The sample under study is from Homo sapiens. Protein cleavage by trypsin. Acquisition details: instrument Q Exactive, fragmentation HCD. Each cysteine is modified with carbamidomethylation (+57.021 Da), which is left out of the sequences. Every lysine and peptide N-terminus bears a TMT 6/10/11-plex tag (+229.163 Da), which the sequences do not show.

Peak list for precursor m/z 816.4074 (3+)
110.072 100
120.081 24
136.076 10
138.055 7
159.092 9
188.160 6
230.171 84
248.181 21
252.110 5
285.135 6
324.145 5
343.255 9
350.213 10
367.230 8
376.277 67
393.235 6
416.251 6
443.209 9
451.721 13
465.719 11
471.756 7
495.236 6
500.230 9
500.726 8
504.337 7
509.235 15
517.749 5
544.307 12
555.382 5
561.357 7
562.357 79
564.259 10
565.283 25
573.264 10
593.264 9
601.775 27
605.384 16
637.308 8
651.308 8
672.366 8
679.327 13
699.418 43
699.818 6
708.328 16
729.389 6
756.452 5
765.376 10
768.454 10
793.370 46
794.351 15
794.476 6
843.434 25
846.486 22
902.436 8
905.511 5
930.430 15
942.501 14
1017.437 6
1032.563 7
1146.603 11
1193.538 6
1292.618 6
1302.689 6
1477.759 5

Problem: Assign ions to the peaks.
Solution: y1 376.277 | y2 562.357 | y3 699.418 | y3²⁺ 350.213 | y4 846.486 | y5 1032.563 | y6 1146.603 | y8 1302.689 | b1 393.235 | b3 565.283 | b4 679.327 | b5 793.370 | b6 930.430 | b6²⁺ 465.719 | b7²⁺ 509.235 | b8²⁺ 573.264 | b9²⁺ 601.775 | b10²⁺ 651.308 | b11²⁺ 708.328 | b7-H2O²⁺ 500.230 | b7-NH3²⁺ 500.726 | b8-H2O²⁺ 564.259 | b9-NH3²⁺ 593.264 | b11-NH3²⁺ 699.818 | a5 765.376 | a6 902.436 | int. NH 252.110 | int. FH 285.135 | int. HW 324.145 | immonium H 110.072 | immonium F 120.081 | immonium Y 136.076 | immonium W 159.092 | cleaved tag 230.171

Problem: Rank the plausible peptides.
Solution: {"YGDNNHSQGVNWFHWK": 0.99}

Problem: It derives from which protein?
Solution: Tenascin (TNC, P24821), residues 2158 to 2173.

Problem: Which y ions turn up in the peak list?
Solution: y1, y2, y3, y4, y5, y6 and y8.